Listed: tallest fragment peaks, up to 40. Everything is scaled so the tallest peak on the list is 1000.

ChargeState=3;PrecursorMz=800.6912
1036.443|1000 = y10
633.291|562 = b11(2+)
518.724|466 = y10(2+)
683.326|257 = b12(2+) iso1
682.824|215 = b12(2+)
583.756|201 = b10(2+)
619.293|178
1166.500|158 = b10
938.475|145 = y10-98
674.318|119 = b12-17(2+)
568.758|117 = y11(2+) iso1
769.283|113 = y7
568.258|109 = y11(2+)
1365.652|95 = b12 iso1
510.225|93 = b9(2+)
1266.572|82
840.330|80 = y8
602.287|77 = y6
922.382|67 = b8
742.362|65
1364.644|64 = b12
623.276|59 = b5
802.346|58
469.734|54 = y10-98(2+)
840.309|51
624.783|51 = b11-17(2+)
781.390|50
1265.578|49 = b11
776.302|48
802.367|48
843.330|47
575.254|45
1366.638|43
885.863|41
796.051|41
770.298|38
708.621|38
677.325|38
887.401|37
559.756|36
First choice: NEEHIPDSPFVVPVAS(+79.97)PSGDAR - probable
Elemental formula: C101H155N28O38P
Calculated mass: 2399.0795 Da
Mass error: -11.5 ppm
Explained intensity: 81%
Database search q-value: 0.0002
From protein: Filamin-A (FLNA, P21333)
Residues: 2312-2333
Order not fixed by the main ion series: N1-I5, P6-S8, P13-V14, P17-R22

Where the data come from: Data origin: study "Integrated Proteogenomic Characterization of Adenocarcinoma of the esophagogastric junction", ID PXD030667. The specimen is from Homo sapiens. Proteolysis: trypsin. Note that the instrument was autoflex.